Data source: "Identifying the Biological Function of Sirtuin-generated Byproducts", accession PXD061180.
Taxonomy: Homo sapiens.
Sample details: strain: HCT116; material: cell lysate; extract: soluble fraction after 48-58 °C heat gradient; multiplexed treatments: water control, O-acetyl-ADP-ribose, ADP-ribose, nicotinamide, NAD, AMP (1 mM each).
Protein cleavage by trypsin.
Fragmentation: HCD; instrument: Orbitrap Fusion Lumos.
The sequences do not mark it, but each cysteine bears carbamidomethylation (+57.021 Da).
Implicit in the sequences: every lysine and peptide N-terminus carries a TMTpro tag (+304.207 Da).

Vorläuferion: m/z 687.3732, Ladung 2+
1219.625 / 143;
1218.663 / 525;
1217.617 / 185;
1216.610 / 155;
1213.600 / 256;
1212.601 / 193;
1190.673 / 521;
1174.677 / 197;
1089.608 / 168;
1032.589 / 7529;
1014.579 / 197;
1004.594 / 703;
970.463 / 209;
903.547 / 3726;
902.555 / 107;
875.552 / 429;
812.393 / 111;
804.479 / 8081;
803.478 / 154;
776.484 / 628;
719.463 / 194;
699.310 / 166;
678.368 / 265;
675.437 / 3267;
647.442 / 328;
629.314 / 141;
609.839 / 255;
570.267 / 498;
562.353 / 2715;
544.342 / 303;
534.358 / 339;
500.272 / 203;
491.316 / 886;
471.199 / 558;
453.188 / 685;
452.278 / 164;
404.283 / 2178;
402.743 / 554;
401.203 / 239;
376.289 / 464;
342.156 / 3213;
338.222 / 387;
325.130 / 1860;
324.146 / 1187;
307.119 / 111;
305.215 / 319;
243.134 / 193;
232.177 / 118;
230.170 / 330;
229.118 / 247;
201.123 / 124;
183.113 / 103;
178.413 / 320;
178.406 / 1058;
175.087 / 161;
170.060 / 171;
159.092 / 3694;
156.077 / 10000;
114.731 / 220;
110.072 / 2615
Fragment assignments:
  156.077 y1+ +H
  342.156 y2+ +W
  471.199 y3+ +E
  570.267 y4+ +V
  699.310 y5+ +E
  812.393 y6+ +L
  970.463 y8+ +SA
  404.283 b1+ +V
  491.316 b2+ +S
  562.353 b3+ +A
  675.437 b4+ +L
  804.479 b5+ +E
  903.547 b6+ +V
  1032.589 b7+ +E
  1218.663 b8+ +W
  324.146 y2-H2O+
  453.188 y3-H2O+
  544.342 b3-H2O+
  1014.579 b7-H2O+
  376.289 a1+
  534.358 a3+
  647.442 a4+
  776.484 a5+
  875.552 a6+
  1004.594 a7+
  1190.673 a8+
  678.368 precursor-H2O++
  201.123 int. EV-CO
  229.118 int. EV
  243.134 int. LE
  401.203 int. SALE
  110.072 imm H
  159.092 imm W
  305.215 whole tag
Sequences that fit:
1. VSALEVEWH [0.99]
Mods: only the fixed ones | Molecular formula: C57[13C]7H97N13[15N]2O18 | Mass error: +0.5 ppm | Intensity explained: 88% | Backbone bonds with an ion: 8 of 8 | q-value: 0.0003 | Observed mass: 1372.732 Da | Order not fixed by the main ion series: none